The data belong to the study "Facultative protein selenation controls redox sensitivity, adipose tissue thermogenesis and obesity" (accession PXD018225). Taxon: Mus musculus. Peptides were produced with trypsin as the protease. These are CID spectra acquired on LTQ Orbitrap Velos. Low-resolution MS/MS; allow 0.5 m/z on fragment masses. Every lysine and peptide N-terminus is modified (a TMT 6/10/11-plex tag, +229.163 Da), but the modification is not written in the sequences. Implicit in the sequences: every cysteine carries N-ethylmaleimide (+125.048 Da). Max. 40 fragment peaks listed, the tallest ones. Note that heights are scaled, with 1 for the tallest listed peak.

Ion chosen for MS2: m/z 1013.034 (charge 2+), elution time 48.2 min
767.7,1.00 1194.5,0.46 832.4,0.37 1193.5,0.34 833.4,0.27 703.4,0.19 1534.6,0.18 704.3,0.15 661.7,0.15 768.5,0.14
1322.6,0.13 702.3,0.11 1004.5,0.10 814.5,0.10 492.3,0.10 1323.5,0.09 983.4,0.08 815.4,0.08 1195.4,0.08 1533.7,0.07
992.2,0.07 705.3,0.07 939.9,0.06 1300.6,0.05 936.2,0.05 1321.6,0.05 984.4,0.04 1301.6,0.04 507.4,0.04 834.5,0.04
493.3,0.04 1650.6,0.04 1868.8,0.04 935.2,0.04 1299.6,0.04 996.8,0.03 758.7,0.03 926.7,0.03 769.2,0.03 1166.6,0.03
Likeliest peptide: FDPDRFADEPVMK (fairly high)
Modifications: only the fixed ones; Calculated mass: 2024.0443 Da; Share of listed intensity explained: 57%; Bonds covered: 5 of 12; Source protein: Cytochrome P450 20A1 (Cyp20a1, Q8BKE6); Precursor neutral mass: 2024.053 Da; Order taken from the database: F1-D2, P3-D4, R5-D8, P10-V11, M12-K13
Marked peaks:
| m/z | ion |
|---|---|
| 507.4 | y2 |
| 703.4 | y4 |
| 832.4 | y5 |
| 1321.6 | y9 |
| 1533.7 | y11 |
| 767.7 | y11++ |
| 492.3 | b2 |
| 704.3 | b4 |
| 1193.5 | b8 |
| 1322.6 | b9 |
| 814.5 | y5-H2O |
| 661.7 | b9++ or y9++ |
| 493.3 | b2 13C |
| 705.3 | b4 13C |
| 1323.5 | b9 13C |